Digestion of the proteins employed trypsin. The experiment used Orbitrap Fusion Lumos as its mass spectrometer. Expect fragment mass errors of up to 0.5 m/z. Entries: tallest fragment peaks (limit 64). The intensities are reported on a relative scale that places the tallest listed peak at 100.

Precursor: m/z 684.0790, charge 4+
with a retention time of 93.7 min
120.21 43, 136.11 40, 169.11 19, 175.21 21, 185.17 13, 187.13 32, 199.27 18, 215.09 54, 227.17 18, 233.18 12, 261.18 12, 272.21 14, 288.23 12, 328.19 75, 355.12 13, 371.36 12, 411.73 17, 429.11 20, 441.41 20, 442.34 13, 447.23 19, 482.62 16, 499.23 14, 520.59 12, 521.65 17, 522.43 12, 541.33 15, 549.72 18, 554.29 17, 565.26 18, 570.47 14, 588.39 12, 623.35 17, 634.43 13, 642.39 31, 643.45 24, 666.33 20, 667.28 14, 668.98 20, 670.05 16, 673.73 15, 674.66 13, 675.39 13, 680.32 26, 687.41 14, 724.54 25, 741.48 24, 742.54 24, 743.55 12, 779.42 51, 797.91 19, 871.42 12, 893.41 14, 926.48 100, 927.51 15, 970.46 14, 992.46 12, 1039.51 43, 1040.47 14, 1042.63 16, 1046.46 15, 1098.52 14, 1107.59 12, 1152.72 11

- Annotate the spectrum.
  175.21 y1 +R; 288.23 y2 +L; 554.29 y4 +HE; 970.46 y8; 1098.52 y10 +GA; 623.35 y11²⁺ +F; 673.73 y12²⁺ +T; 724.54 y13²⁺ +T; 797.91 y14²⁺ +F; 871.42 y15²⁺ +F; 499.23 b4; 411.73 b7²⁺ +PEP; 893.41 b8 +A; 447.23 b8²⁺; 992.46 b9 +V; 570.47 b10²⁺ +F; 120.21 F immonium

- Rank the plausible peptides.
  1. VM(+15.99)HDPEPAVFFTTFGASTLDHELR, 99%